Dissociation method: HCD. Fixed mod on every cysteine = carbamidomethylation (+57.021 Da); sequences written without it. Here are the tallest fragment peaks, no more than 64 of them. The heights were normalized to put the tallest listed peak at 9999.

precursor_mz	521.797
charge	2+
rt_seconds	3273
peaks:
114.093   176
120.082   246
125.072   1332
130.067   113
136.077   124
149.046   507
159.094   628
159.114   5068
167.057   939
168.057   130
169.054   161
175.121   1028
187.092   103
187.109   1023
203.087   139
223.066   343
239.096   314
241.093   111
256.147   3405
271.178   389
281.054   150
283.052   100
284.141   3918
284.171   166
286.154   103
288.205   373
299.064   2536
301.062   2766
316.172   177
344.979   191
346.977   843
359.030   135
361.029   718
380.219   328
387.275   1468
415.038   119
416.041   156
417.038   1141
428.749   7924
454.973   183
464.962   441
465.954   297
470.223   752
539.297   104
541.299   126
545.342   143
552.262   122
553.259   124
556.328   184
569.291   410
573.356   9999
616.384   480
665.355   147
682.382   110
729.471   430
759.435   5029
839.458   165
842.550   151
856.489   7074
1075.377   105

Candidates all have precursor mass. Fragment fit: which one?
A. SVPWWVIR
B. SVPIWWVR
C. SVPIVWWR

Select A (SVPWWVIR). Counting the matched b and y ions gives 9 for A, 6 for B and 7 for C.

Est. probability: 99%
Labelled peaks: imm W 159.094 | a2 159.114 | y1 175.121 | b2 187.109 | int(PW-CO) 256.147 | y2-NH3 271.178 | int(PW) 284.141 | y2 288.205 | y5++ 380.219 | y3 387.275 | y6++ 428.749 | int(PWW) 470.223 | y4-NH3 556.328 | int(VPWW) 569.291 | y4 573.356 | y5 759.435 | y6-NH3 839.458 | y6 856.489